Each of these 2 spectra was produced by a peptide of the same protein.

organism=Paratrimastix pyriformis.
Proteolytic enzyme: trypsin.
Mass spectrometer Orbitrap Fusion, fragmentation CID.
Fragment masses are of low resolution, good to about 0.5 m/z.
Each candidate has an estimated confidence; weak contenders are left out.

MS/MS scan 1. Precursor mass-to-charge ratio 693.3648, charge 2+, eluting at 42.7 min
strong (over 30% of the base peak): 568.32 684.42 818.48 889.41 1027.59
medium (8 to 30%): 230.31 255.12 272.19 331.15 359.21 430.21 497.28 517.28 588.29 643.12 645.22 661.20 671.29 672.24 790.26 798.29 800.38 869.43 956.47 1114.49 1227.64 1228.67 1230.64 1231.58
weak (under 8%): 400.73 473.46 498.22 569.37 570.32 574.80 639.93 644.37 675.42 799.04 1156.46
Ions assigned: 255.12 -> y2-NH3; 272.19 -> y2; 331.15 -> a1; 359.21 -> b1; 430.21 -> b2; 497.28 -> y4; 498.22 -> y4 M+1; 517.28 -> b3; 568.32 -> y5; 569.37 -> y5 M+1; 588.29 -> b4; 671.29 -> b5-H2O; 684.42 -> prec-H2O++; 798.29 -> y7; 800.38 -> b6-H2O; 818.48 -> b6; 869.43 -> y8; 889.41 -> b7; 956.47 -> y9; 1027.59 -> y10; 1114.49 -> b9
Putative peptide: (+229.16)-EASATEAPQPR
Confidence in the match: 99%

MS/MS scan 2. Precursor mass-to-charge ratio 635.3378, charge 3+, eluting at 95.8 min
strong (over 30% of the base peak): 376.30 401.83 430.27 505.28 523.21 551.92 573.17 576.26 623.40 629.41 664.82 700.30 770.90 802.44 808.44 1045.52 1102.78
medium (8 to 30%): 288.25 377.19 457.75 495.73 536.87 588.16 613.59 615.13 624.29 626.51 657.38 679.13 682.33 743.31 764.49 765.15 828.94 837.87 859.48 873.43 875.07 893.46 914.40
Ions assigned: 376.30 -> y1; 401.83 -> y5++; 430.27 -> y6++; 457.75 -> b5++; 495.73 -> y7++; 505.28 -> y2; 523.21 -> b6++; 551.92 -> b7++; 576.26 -> y3; 657.38 -> b3; 664.82 -> b9++; 700.30 -> b10++; 765.15 -> b11++; 802.44 -> y5; 859.48 -> y6; 914.40 -> b5; 1045.52 -> b6
Putative peptide: (+229.16)-WIQEQMGPEAEK(+229.16)
Confidence in the match: 99%

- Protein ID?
  Uncharacterized protein (PAPYR_8014, A0ABQ8UG89).

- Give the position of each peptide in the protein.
  EASATEAPQPR (53-63), WIQEQMGPEAEK (430-441).

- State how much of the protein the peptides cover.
  A total of 23 of 455 residues (5%).